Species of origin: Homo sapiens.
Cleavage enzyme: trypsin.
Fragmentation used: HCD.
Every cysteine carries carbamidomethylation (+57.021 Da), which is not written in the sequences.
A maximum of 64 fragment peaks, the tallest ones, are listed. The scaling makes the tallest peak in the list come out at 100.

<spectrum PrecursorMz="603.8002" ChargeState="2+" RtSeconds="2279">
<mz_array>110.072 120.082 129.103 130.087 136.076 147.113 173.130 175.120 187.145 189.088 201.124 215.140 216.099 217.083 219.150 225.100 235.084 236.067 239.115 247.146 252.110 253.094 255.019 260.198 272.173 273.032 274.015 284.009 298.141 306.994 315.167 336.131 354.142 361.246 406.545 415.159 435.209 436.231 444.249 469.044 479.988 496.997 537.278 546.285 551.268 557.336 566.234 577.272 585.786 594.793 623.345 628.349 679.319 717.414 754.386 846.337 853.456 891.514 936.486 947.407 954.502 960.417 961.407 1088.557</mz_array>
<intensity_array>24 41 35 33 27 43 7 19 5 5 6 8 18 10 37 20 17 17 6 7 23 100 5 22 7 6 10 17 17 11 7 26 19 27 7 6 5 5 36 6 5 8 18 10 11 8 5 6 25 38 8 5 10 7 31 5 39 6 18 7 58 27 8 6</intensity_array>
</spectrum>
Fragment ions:
ion	m/z
y1	147.113
y2	260.198
y3	361.246
y5	623.345
y6	754.386
y7	853.456
y8	954.502
y9++	546.285
b2	253.094
b3	354.142
b8	947.407
y1-H2O	129.103
y1-NH3	130.087
y8-H2O	936.486
y9-H2O++	537.278
b2-H2O	235.084
b2-NH3	236.067
b3-H2O	336.131
b5-H2O	566.234
b7-NH3++	415.159
a2	225.100
precursor-H2O++	594.793
internal TV-CO	173.130
internal TL-CO	187.145
internal DT-CO	189.088
internal TV	201.124
internal TL	215.140
internal DT	217.083
internal HT	239.115
H immonium	110.072
F immonium	120.082
Best match: N(deam)HTVMFDTLK
Confidence: 99%
PTMs: deamidation on N1
Precursor error: +8.9 ppm
Matched intensity: 63%
Backbone bonds with an ion: 8 of 9
Protein: Myotubularin-related protein 12 (MTMR12, Q9C0I1)
Position in protein: 200-209